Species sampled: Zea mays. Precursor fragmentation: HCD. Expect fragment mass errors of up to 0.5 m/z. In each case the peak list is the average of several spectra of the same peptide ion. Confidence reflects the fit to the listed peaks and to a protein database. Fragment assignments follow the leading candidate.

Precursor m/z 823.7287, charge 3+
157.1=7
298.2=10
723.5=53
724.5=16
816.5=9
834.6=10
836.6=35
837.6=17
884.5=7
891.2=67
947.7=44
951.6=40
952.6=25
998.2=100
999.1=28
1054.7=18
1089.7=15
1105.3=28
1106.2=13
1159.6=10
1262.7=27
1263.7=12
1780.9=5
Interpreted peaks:
- 723.5: y6
- 836.6: y7
- 951.6: y8
- 1262.7: y11
- 1780.9: y15
- 891.2: y15²⁺
- 947.7: y16²⁺
- 998.2: y17²⁺
- 1054.7: y18²⁺
- 1105.3: y19²⁺
- 157.1: y1-H2O
- 724.5: y6 13C
- 837.6: y7 13C
- 952.6: y8 13C
- 1263.7: y11 13C
Call: LFTITLDNEC[Carbamidomethyl]SSHDIYSANLR
Assignment confidence: secure
Intensity explained: 83%
Bond coverage: 9 of 20